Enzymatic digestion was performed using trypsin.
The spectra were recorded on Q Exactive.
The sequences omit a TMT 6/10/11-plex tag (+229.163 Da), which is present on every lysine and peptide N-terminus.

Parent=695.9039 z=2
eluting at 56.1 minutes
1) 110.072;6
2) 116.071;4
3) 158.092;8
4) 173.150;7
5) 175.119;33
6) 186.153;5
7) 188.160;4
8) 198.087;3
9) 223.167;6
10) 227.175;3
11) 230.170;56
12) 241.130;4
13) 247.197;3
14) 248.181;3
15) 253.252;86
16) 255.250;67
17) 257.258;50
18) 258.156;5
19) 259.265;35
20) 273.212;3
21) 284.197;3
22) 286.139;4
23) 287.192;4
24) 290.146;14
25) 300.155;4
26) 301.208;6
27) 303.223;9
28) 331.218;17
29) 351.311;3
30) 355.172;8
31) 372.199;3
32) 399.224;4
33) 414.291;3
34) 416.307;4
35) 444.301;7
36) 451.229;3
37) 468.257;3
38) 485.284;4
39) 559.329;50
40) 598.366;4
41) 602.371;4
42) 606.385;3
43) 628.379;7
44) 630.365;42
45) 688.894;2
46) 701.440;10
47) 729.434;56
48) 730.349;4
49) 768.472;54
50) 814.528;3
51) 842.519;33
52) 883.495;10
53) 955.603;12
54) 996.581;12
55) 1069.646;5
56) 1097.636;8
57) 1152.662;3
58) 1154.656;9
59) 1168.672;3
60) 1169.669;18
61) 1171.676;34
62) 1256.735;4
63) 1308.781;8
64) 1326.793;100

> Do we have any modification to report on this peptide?
Yes (oxidation on M9).

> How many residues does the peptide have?
The peptide is 10 residues long.

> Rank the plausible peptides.
TLDAVLLNM(ox)R 0.99

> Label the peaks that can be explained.
158.092 y1-NH3+; 175.119 y1+; 230.170 cleaved tag; 258.156 y2-CH4SO+; 284.197 internal AVL; 286.139 internal DAV; 300.155 internal LDA; 303.223 a1+; 331.218 b1+; 372.199 y3-CH4SO+; 399.224 internal LDAV; 416.307 a2+; 444.301 b2+; 485.284 y4-CH4SO+; 559.329 b3+; 598.366 y5-CH4SO+; 602.371 a4+; 630.365 b4+; 701.440 a5+; 729.434 b5+; 768.472 y7-CH4SO+; 814.528 a6+; 842.519 b6+; 883.495 y8-CH4SO+; 955.603 b7+; 996.581 y9-CH4SO+; 1069.646 b8+

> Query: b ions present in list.
b1, b2, b3, b4, b5, b6, b7 and b8.

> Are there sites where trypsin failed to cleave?
No missed cleavages.

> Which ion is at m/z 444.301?
Peak at m/z 444.301, assigned b2+: the first 2 residues (TL), charge 1+.

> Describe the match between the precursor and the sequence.
Computed m/z 695.8999, giving +5.7 ppm error.